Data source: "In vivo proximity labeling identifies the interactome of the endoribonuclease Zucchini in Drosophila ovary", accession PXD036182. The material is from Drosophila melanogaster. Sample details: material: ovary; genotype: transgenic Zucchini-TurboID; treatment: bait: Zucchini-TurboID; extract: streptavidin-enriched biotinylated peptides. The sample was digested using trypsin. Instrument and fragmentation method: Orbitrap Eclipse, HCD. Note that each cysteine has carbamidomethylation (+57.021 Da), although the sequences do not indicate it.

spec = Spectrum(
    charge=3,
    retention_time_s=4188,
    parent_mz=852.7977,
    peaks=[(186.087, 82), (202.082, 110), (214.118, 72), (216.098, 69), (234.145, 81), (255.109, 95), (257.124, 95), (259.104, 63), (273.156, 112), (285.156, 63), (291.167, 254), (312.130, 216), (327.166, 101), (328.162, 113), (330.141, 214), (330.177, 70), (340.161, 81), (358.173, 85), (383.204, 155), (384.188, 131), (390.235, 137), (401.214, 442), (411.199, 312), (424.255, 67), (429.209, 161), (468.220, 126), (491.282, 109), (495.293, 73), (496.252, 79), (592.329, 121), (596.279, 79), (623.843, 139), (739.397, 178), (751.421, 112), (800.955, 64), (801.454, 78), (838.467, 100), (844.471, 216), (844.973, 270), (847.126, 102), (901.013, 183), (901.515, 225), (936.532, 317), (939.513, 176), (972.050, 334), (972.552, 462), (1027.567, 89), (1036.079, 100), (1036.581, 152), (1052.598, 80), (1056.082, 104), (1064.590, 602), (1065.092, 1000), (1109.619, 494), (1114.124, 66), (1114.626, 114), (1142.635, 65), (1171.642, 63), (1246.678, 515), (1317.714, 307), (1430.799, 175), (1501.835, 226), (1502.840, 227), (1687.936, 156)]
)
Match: AGSGGVGQAAISVALAHGLTVFTTVGSK
Certainty: near certain
PTMs: none | Formula: C112H186N32O36 | Calculated mass: 2555.3708 Da | Bonds covered: 24 of 27 | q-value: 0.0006 | Precursor neutral mass: 2555.371 Da | Residues the ladder does not order: A1-S3, S27-K28
What each peak is: int GQ (186.09) | int GSG (202.08) | int GGV (214.12) | b3+ (216.10) | y2+ (234.15) | b4-H2O+ (255.11) | int GQA (257.12) | int GSGG (259.10) | y3-H2O+ (273.16) | int VGQ (285.16) | y3+ (291.17) | b5-H2O+ (312.13) | int GQAA (328.16) | b5+ (330.14) | y4+ (390.24) | a6+ (401.21) | b6-H2O+ (411.20) | b6+ (429.21) | b7-H2O+ (468.22) | y5+ (491.28) | y6+ (592.33) | b8-H2O+ (596.28) | y12++ (623.84) | y7+ (739.40) | y15++ (751.42) | y16++ (800.96) | y16++ iso1 (801.45) | y8+ (838.47) | y17++ (844.47) | y17++ iso1 (844.97) | parent-NH3+++ (847.13) | y18++ (901.01) | y18++ iso1 (901.52) | y19++ (936.53) | y9+ (939.51) | y20++ (972.05) | y20++ iso1 (972.55) | y21-NH3++ (1027.57) | y21++ (1036.08) | y21++ iso1 (1036.58) | y10+ (1052.60) | y22-NH3++ (1056.08) | y22++ (1064.59) | y22++ iso1 (1065.09) | y11+ (1109.62) | y23++ (1114.12) | y23++ iso1 (1114.63) | y24++ (1142.64) | y12+ (1246.68) | y13+ (1317.71) | y14+ (1430.80) | y15+ (1501.84) | y15+ iso1 (1502.84) | y17+ (1687.94)